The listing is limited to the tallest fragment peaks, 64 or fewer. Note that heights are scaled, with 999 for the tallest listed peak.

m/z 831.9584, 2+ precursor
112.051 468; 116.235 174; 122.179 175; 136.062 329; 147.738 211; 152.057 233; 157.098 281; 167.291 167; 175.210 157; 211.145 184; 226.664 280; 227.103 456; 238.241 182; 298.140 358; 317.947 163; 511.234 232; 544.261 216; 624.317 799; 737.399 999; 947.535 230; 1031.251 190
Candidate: [TMTpro]-C[Methylthio]GLLPISPEALSL
Conf.: uncertain, 60%
Lower-ranked matches: another sequence or form (uncertain, 40%)
Precursor neutral mass: 1661.902 Da
Peak labels:
ion	m/z
b4	737.40
b3	624.32
internal PEA	298.14
b2	511.23
b6	947.54

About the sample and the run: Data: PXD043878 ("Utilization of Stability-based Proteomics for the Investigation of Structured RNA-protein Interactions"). The sample was obtained from Homo sapiens. Recorded for this sample: strain: LNCaP; material: nuclear lysate. Protein digestion was performed with trypsin. The spectra come from Orbitrap Exploris 480, and fragmentation was by HCD.